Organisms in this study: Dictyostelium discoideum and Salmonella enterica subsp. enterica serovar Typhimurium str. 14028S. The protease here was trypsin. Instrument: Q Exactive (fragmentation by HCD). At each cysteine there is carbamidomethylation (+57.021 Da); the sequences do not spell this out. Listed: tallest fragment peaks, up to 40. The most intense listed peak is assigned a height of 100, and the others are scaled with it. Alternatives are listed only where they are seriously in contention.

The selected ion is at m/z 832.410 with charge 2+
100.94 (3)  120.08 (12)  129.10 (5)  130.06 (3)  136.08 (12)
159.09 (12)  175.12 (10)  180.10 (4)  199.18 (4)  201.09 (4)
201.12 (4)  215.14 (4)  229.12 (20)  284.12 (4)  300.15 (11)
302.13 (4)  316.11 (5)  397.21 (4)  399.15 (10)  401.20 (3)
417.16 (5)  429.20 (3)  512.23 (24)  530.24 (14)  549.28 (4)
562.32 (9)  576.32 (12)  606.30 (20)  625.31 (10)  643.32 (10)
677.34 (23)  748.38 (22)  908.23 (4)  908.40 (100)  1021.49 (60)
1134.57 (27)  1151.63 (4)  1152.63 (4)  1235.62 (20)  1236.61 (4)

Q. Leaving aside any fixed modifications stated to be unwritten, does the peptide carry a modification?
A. No, none.

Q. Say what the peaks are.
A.
  175.12 y1
  201.09 int. AE
  201.12 a2
  215.14 int. TL
  229.12 b2
  284.12 int. AET-H2O
  300.15 b3
  302.13 int. AET
  316.11 int. DAE
  401.20 a4
  417.16 int. DAET
  429.20 b4
  512.23 b5-H2O
  530.24 b5
  549.28 y4
  606.30 y5
  625.31 b6-H2O
  643.32 b6
  677.34 y6
  748.38 y7
  908.40 y8
  1021.49 y9
  1134.57 y10
  1235.62 y11

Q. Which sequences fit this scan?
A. IDAETLICAAGCTLR
Conf.: secure